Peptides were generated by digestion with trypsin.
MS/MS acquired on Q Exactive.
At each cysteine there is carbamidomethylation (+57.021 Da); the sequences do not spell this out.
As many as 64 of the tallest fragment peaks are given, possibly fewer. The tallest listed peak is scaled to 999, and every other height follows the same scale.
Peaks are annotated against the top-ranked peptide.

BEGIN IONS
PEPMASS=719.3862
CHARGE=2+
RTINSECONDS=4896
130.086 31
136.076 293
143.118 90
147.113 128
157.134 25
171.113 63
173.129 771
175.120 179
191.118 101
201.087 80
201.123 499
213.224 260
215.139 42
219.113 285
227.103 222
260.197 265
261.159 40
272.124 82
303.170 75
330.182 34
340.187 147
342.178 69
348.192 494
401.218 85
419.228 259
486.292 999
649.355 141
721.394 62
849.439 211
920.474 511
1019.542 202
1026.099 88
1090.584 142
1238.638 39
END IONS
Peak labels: no ion series assigned
Rank 1: no confident match
Observed mass: 1436.758 Da